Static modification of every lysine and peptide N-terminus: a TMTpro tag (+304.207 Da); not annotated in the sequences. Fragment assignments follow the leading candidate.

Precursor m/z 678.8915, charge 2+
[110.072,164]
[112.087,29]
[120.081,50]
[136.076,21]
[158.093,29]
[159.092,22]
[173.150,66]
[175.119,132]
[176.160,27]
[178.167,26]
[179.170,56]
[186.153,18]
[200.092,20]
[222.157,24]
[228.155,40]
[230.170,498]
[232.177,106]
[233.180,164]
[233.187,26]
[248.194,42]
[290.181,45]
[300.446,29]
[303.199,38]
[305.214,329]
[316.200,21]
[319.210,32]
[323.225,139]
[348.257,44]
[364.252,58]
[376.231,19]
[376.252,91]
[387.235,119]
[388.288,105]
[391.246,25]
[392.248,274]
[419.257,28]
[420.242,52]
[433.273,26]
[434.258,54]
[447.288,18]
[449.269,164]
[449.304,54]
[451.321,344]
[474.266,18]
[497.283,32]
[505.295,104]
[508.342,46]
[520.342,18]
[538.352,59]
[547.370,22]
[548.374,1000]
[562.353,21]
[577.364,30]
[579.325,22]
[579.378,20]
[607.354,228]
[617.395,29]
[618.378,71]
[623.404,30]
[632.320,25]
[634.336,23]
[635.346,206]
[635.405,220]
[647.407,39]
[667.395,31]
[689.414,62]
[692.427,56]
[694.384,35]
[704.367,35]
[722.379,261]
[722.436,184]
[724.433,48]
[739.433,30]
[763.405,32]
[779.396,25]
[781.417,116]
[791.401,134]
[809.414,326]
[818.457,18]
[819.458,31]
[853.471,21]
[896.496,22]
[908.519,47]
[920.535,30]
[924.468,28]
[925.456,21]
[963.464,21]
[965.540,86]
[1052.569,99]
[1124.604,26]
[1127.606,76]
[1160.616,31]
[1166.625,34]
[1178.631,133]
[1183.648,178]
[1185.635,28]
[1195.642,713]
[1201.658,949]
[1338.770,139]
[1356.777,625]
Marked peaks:
m/z 451.321: y1
m/z 548.374: y2
m/z 635.405: y3
m/z 722.436: y4
m/z 908.519: y5
m/z 965.540: y6
m/z 392.248: b1
m/z 449.269: b2
m/z 635.346: b3
m/z 722.379: b4
m/z 809.414: b5
m/z 617.395: y3-18
m/z 618.378: y3-17
m/z 474.266: y6-18(2+)
m/z 704.367: b4-18
m/z 791.401: b5-18
m/z 364.252: a1
m/z 607.354: a3
m/z 694.384: a4
m/z 781.417: a5
m/z 1356.777: precursor
m/z 159.092: W immonium
m/z 305.214: tag ion
Match: SGWSSPK [0.99]
Modifications: only the fixed ones
Elemental formula: C49[13C]14H99N11[15N]4O17
Monoisotopic mass: 1355.7694 Da
Precursor error: -0.7 ppm
Cleavages seen: 6 of 6
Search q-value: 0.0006
Source protein: Aconitate hydratase, mitochondrial (ACO2, Q99798)
Location: 239-245
Organism: Homo sapiens
Cleavage: one end was not made by the enzyme
Order not shown by the fragments: none

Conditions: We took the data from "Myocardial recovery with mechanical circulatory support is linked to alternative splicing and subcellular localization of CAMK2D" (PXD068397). Taxon: Homo sapiens. Digestion protease: trypsin. Measurements were performed with Q Exactive HF-X as the instrument. Charge deconvolution was applied to those fragments whose charge was readable.